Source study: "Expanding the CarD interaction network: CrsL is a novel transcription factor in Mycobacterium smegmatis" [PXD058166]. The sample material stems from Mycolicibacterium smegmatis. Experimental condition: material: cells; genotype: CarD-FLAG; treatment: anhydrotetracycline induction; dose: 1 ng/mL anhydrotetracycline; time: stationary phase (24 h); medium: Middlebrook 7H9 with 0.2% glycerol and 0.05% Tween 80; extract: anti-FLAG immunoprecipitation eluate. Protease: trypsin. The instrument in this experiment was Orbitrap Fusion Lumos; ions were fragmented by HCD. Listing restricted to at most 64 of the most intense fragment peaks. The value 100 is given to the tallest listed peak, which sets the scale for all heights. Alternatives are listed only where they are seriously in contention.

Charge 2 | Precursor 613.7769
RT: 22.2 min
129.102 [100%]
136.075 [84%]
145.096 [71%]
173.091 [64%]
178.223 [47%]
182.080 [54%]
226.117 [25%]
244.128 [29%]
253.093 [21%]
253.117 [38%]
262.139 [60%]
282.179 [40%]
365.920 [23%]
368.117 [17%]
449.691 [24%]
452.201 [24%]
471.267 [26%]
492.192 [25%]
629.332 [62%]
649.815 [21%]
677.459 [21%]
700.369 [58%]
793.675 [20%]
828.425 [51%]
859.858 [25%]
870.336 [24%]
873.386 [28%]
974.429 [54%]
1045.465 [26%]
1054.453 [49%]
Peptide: TAALDRC[+57.0215]DAAY - 0.99
Modifications: carbamidomethylation on C7
Measured neutral mass: 1225.539 Da
Order taken from the database: T1-A2, D5-D8
Ion assignments:
136.075: immonium Y
145.096: a2
173.091: b2
182.080: y1
226.117: b3-H2O
244.128: b3
253.117: y2
452.201: b8++
870.336: y7
974.429: b9
1045.465: b10
1054.453: y9
Looks chimeric with: LSVVQAGTPAQR (2+, m/z 613.85): y4 471.267, y6 629.332, y7 700.369, y8 828.425